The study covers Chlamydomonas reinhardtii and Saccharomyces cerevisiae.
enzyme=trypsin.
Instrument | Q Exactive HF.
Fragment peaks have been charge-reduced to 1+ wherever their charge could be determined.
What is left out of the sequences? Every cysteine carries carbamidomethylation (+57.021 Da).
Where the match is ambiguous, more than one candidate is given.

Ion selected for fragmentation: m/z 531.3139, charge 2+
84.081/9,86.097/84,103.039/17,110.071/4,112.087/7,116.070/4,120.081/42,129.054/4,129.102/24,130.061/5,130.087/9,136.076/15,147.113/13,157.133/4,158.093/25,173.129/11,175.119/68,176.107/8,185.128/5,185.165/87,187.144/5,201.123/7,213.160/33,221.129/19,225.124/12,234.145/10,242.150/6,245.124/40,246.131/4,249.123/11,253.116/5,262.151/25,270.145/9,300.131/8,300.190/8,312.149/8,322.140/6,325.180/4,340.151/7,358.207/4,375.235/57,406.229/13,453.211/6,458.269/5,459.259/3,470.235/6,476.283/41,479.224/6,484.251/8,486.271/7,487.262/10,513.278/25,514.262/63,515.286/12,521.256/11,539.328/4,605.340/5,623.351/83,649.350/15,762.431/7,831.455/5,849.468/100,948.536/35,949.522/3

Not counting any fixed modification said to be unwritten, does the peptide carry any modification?
No.

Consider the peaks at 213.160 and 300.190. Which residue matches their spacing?
Between the peaks lies a gap of 87.030, matching serine (S), for which the residue mass is 87.032.

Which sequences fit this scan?
IVSLKDATSK
Estimated probability: 99%

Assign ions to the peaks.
{"84.081": "Imm-K-17", "86.097": "Imm-L/I", "129.102": "y1-18", "130.087": "y1-17", "147.113": "y1", "185.165": "a2", "213.160": "b2", "234.145": "y2", "300.190": "b3", "325.180": "y6^2+", "406.229": "y4", "521.256": "y5", "649.350": "y6", "762.431": "y7", "831.455": "y8-18", "849.468": "y8", "948.536": "y9"}

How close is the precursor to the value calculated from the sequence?
Theory gives m/z 531.3137; the error is then +0.4 ppm.

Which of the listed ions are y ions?
y1, y2, y4, y5, y6, y7, y8 and y9.